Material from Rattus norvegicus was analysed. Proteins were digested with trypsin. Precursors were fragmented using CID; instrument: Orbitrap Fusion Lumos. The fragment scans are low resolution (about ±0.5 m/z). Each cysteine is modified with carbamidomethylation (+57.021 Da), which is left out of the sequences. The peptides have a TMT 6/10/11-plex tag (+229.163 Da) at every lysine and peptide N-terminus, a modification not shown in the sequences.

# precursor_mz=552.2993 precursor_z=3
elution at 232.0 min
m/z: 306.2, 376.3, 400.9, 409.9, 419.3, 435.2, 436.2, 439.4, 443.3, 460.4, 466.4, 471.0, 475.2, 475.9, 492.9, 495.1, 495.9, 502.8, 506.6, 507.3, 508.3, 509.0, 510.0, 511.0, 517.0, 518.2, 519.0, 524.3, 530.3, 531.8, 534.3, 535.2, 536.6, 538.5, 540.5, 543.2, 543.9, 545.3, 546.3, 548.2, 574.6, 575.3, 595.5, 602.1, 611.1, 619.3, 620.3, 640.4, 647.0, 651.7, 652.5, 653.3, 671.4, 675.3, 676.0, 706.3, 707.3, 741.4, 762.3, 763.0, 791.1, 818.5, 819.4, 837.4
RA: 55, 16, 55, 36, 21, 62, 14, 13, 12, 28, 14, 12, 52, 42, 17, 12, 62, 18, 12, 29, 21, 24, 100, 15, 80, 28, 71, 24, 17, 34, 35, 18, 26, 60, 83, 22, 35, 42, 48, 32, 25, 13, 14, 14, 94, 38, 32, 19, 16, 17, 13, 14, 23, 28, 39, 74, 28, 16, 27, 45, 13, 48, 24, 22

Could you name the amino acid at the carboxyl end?
R, that is, arginine.

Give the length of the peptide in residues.
It has 13 residues.

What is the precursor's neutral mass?
The value is 1653.876 Da, the product of (m/z − 1.00728) and 3.

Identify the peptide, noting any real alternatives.
ALVGTFMSALEMR [0.99]

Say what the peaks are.
611.1 (b10++); 706.3 (y6); 519.0 (b8++); 435.2 (y3); 306.2 (y2); 475.2 (b7++); 818.5 (b6); 546.3 (p-H2O+++); 619.3 (y5); 409.9 (b6++); 548.2 (y4); 707.3 (y6 isotope); 675.3 (b11++); 819.4 (b6 isotope); 671.4 (b5); 543.2 (y9++); 837.4 (y7); 419.3 (y7++); 530.3 (y4-H2O); 492.9 (y8++); 436.2 (y3 isotope)

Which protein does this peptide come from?
Triokinase/FMN cyclase (Tkfc, Q4KLZ6), residues 298 to 310.

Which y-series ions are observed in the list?
y2, y3, y4, y5, y6, y7, y8 and y9.